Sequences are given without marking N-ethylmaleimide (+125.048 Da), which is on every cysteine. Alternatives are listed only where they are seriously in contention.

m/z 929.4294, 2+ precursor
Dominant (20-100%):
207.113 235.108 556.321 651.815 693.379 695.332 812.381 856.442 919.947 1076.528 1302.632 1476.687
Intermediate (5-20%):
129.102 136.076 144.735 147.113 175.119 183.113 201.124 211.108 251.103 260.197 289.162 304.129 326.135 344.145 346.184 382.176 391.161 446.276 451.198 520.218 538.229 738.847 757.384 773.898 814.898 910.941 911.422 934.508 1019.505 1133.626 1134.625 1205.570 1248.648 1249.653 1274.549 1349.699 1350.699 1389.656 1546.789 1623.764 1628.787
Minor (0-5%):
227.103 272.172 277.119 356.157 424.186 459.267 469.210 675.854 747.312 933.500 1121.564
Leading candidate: SFFSSPEGYYHPLGGGR
P(correct): 0.99
Not ruled out: none
Calculated mass: 1856.8482 Da; Error: -2.1 ppm; Matched intensity: 68%; Cleavages seen: 14 of 16; Source protein: Protein argonaute-1 (AGO1, Q32KD4); Protein's organism: Drosophila melanogaster; Precursor neutral mass: 1856.844 Da
Ion assignments: 556.321 y6, 1302.632 y12, 651.815 y12++, 235.108 b2, 693.379 y7, 207.113 a2, 856.442 y8, 1076.528 y10, 1476.687 y14, 812.381 y15++, 695.332 y13++, 1389.656 y13, 382.176 b3, 346.184 y4, 738.847 y14++, 136.076 imm(Y), 1019.505 y9, 451.198 b4-H2O, 1205.570 y11, 538.229 b5-H2O, 289.162 y3, 175.119 y1, 1623.764 y15, 747.312 internal PEGYYH, 469.210 b4, 459.267 y5, 227.103 internal PE

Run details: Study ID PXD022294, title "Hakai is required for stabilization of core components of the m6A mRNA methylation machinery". Sample origin: Drosophila melanogaster. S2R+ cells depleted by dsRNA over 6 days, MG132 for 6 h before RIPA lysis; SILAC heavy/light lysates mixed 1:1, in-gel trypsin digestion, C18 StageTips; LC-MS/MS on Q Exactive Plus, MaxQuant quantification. Conditions of this sample: strain: S2R+; material: cells; genotype: control knockdown (lacZ dsRNA). Protease used: trypsin. How were the spectra acquired? On Q Exactive Plus, using HCD.